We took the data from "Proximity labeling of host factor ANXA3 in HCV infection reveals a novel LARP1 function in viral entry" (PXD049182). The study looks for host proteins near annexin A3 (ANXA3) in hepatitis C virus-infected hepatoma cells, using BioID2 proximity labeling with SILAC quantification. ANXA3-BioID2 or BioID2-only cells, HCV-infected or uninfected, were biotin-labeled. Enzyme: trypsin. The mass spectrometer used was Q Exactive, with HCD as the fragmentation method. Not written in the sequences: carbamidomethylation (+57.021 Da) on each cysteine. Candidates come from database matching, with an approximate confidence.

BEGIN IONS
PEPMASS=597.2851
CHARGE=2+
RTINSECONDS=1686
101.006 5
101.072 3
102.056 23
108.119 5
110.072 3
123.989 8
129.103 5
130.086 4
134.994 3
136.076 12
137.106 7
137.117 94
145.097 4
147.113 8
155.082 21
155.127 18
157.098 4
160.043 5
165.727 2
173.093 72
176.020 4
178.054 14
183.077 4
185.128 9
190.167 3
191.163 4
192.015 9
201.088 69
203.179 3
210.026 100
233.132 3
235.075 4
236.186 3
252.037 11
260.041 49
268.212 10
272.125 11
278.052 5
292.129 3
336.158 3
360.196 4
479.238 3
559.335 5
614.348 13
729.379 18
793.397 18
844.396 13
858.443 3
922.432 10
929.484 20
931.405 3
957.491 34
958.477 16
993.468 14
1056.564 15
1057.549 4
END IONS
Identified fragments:
155.127	y1 +K[Label:13C(6)15N(2)]
268.212	y2 +I
559.335	y4 +YQ
793.397	y6 +SM[Oxidation]
201.088	b2 +AE
272.125	b3 +A
137.117	y1-H2O
858.443	y7-CH4SO
929.484	y8-CH4SO
183.077	b2-H2O
173.093	a2
101.072	Imm-Q
102.056	Imm-E
136.076	Imm-Y
Interpretation: AEAESM[Oxidation]YQIK[Label:13C(6)15N(2)]
Confidence: 99%
Modifications: oxidation on M6 and a heavy SILAC label on K10 | Calculated mass: 1192.5525 Da | Precursor mass error: +2.6 ppm | Intensity explained: 44% | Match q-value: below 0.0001 | Source protein: Keratin, type II cytoskeletal 8 (KRT8, P05787) | Location: 276-285